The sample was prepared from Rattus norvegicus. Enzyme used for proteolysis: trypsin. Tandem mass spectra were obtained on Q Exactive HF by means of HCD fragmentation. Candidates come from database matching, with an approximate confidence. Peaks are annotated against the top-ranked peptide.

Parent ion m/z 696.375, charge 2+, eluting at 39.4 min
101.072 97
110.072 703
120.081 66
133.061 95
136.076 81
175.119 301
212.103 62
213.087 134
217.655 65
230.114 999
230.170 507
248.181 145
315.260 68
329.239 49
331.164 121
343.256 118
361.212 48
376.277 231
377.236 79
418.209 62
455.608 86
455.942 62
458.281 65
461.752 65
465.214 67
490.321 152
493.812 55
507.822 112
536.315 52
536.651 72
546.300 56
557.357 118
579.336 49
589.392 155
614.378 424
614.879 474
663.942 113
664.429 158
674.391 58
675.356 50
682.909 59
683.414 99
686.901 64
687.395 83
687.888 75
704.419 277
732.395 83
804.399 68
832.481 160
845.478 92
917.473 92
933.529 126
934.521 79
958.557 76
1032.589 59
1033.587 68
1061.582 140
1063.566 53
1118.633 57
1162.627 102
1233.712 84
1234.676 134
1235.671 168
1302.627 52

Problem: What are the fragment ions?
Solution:
101.072  imm. Q
120.081  imm. F
133.061  y1
212.103  y2-H2O
213.087  y2-NH3
230.114  y2
230.170  intact tag
331.164  y3
377.236  b1
490.321  b2
589.392  b3
704.419  b4
832.481  b5
933.529  b6
1033.587  a7
1061.582  b7
1162.627  b8

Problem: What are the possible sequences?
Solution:
- [TMT6plex]-FIVDQTQTPN, 0.99